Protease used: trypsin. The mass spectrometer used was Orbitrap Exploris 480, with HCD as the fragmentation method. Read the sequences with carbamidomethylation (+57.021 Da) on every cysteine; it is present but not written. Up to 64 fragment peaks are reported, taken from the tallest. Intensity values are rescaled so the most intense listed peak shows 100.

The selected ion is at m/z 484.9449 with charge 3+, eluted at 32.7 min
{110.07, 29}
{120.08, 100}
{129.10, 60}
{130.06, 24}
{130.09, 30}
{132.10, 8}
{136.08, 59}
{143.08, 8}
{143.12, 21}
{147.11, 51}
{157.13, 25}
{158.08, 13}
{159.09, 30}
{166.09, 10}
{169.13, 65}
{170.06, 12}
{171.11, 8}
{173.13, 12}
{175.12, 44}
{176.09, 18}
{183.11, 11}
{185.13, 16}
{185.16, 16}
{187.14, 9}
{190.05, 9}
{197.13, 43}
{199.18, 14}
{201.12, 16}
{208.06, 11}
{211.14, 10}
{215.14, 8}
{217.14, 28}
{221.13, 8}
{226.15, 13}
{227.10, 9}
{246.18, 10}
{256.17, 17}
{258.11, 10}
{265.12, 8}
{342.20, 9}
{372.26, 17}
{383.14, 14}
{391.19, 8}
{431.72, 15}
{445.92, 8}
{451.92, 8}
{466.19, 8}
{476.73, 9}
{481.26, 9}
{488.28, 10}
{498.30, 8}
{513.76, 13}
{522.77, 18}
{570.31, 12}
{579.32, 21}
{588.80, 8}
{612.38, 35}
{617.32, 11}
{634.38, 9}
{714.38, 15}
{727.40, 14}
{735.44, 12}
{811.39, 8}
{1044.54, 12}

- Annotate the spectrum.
  147.11 y1 | 246.18 y2 | 634.38 y6 | 735.44 y7 | 1044.54 y10 | 522.77 y10^2+ | 579.32 y11^2+ | 451.92 y13^3+ | 197.13 b2 | 481.26 b10^2+ | 129.10 y1-H2O | 130.09 y1-NH3 | 570.31 y11-H2O^2+ | 169.13 a2 | 110.07 immonium H | 120.08 immonium F

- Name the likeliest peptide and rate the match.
  1. VPVLN(+0.98)GHTAAVFVK [highly likely, 95%]